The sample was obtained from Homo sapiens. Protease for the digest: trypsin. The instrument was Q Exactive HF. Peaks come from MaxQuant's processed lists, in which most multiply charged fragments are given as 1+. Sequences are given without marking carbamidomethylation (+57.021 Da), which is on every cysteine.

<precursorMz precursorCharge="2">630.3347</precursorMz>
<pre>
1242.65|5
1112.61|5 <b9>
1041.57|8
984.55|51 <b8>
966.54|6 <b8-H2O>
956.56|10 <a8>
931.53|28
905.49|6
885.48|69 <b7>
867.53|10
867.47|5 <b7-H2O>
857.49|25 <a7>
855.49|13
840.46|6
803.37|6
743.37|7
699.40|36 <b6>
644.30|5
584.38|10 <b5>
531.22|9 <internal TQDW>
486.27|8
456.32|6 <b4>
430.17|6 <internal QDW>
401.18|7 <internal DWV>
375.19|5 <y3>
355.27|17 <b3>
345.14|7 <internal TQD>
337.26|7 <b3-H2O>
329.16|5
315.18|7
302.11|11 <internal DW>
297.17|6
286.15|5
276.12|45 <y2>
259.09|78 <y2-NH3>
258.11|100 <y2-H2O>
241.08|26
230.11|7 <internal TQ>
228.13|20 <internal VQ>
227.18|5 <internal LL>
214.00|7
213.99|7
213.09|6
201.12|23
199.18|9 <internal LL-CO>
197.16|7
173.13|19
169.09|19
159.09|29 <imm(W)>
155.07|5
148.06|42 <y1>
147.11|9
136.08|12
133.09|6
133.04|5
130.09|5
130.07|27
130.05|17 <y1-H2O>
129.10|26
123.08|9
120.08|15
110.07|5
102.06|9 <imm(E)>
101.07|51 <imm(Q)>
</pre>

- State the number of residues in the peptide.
  Residue count: 10.

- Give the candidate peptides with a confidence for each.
  KLLTQDWVQE (0.99)